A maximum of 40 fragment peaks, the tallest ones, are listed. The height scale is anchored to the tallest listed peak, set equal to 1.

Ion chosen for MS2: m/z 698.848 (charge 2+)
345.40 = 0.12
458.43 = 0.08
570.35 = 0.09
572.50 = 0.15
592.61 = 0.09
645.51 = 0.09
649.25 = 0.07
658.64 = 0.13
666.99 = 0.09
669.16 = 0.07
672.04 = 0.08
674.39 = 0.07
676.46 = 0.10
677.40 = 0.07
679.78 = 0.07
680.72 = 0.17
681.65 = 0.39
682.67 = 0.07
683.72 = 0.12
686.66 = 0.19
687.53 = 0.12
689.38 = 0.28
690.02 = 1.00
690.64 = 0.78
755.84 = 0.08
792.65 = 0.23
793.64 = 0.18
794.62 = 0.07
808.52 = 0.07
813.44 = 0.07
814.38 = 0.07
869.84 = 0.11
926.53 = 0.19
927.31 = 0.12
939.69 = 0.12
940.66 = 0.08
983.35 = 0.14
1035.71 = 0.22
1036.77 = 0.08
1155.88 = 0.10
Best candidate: QLDTM[+15.9949]GYNIGIR
Reliability: very high, 99%
Modifications: oxidation on M5
Calculated mass: 1395.6816 Da
Backbone bonds with an ion: 5 of 11
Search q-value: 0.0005
Organism: Selaginella moellendorffii
Precursor neutral mass: 1395.681 Da
Residues whose order the peaks leave open: Q1-L2, D3-T4, G6-Y7, N8-I9, G10-R12
Peak annotations: 345.40: y3+, 572.50: y5+, 645.51: b6-NH3+, 690.02: p-H2O++, 792.65: y7+, 808.52: b7-NH3+, 939.69: y8+, 940.66: y8+ isotope, 1035.71: b9-NH3+, 1036.77: b9-NH3+ isotope, 1155.88: y10+

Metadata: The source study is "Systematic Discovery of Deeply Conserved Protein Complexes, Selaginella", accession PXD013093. Biological source: Selaginella moellendorffii. Conditions of this sample: run type: fraction series; material: green tissue; extract: native protein extract, size exclusion chromatography; fraction: SEC fraction 23. The protease here was trypsin. Acquired on Orbitrap Fusion Lumos. Fragment m/z values are accurate only to about 0.5.